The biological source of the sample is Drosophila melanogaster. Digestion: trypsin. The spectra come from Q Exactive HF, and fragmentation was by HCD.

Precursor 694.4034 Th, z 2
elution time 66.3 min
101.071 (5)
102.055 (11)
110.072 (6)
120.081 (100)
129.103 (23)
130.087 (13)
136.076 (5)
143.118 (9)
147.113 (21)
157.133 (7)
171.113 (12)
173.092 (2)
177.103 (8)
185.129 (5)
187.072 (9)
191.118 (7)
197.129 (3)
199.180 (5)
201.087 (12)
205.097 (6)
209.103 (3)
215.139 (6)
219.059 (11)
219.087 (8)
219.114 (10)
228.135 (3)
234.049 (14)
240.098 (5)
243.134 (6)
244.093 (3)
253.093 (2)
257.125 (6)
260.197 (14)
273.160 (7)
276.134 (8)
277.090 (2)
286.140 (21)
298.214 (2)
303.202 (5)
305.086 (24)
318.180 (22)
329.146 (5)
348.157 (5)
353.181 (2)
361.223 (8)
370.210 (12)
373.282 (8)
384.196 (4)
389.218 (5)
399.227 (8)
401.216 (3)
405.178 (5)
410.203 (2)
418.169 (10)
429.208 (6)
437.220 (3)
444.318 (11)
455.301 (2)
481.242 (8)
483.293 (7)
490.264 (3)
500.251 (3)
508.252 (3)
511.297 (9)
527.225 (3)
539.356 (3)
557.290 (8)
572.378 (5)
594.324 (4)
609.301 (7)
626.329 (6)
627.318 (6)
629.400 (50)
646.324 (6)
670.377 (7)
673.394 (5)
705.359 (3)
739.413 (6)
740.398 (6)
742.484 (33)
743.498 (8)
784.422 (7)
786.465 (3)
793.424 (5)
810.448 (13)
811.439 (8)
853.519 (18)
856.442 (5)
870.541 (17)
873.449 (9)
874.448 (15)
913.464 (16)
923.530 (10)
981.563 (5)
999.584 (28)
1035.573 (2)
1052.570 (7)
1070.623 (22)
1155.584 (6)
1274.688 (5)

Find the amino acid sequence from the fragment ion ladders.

The precursor at m/z 694.4034 with charge 2+ has a neutral mass of 1386.792 Da.

The y ions, taken from the C-terminus, build up from water plus a proton (19.018):
y1 147.113: +128.095 = K
y2 260.197: +113.084 = L/I
y3 373.282: +113.085 = L/I
y4 444.318: +71.036 = A
y5 572.378: +128.060 = Q
y6 629.400: +57.022 = G
y7 742.484: +113.084 = L/I
y8 870.541: +128.057 = Q
y9 999.584: +129.043 = E
y10 1070.623: +71.039 = A
Last y -> MH+ (whole peptide): 317.18 = a stretch that the mass alone does not identify

b series, read from the N-terminus, starting from a proton (1.007):
b2 171.113: +170.106 = a gap that may be A + V, or G + L/I (this step gives no order)
b3 318.180: +147.067 = F
b4 389.218: +71.038 = A
b6 646.324: +257.106 = a gap that may be A + W, or E + Q (this step gives no order)

That gives [gap 170.106]FAEQLGQALLK; these steps do not settle the rest. I and L are not distinguished.

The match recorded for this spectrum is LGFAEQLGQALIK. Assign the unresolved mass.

LG weighs 170.106, for the gap of 170.106.
Calculated mass 1386.787 Da; observed 1386.792 Da.

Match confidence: 0.99
Annotation: imm(F) (120.08) | y6 (629.40) | y7 (742.48) | y9 (999.58) | y1-H2O (129.10) | y10 (1070.62) | b3 (318.18) | y1 (147.11) | y8-NH3 (853.52) | y8 (870.54) | y2 (260.20) | y1-NH3 (130.09) | b2 (171.11) | internal AE (201.09) | internal LGQA (370.21) | y4 (444.32) | imm(E) (102.06) | internal FA (219.11) | a2 (143.12) | internal GFA (276.13) | y3 (373.28) | internal GF-CO (177.10) | a4 (361.22) | internal FA-CO (191.12) | internal AL-CO (157.13) | b6 (646.32) | internal GQA (257.13) | internal GF (205.10) | b4 (389.22) | y5 (572.38) | y9-H2O (981.56) | internal AEQ (329.15) | internal GFAE (405.18) | internal AL (185.13) | imm(Q) (101.07) | internal FAE (348.16) | b5-H2O (500.25) | internal AE-CO (173.09) | internal ALI (298.21)